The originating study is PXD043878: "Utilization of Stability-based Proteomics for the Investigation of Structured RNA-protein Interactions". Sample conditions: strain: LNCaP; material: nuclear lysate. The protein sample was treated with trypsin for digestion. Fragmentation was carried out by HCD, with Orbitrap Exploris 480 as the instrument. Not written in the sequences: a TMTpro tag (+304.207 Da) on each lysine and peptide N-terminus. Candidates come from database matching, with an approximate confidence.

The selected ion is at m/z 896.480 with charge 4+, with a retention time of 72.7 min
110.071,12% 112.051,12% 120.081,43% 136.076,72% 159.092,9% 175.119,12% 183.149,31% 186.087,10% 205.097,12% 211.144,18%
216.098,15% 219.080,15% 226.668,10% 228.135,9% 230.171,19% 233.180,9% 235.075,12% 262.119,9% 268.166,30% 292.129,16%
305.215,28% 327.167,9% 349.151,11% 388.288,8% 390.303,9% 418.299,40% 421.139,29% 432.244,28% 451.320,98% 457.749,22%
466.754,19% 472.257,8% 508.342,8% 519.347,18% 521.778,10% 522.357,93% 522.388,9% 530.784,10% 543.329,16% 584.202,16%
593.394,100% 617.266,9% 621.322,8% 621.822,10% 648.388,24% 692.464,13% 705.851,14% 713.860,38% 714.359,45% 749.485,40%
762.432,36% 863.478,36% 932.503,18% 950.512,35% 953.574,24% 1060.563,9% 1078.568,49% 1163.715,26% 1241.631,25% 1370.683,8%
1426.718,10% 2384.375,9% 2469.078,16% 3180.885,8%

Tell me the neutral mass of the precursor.
By the relation M = (m/z − 1.00728) × 4, M is 3581.891 Da.

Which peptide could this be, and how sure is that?
ITENTSQYQGVVVYSM[Oxidation]ADIPLGFGVAAK
Conf.: almost certain
Other possibilities: -

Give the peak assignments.
120.081 imm F
136.076 imm Y
183.149 int. IP-CO
186.087 int. QG
205.097 int. GF
211.144 int. IP
216.098 int. NT
219.080 int. M[Oxidation]A
228.135 int. GVA
235.075 int. SM[Oxidation]
262.119 int. GFG
268.166 int. PLG
292.129 int. QY
305.215 intact tag
349.151 int. YQG
390.303 a1
418.299 b1
421.139 int. SM[Oxidation]AD
451.320 y1
472.257 int. PLGFG
519.347 b2
522.357 y2
593.394 y3
648.388 b3
692.464 y4
749.485 y5
762.432 b4
863.478 b5
932.503 b6-H2O
950.512 b6
953.574 y7
1060.563 b7-H2O
1078.568 b7
1163.715 y9
1241.631 b8
1426.718 b10

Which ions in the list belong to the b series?
b1, b2, b3, b4, b5, b6, b7, b8 and b10.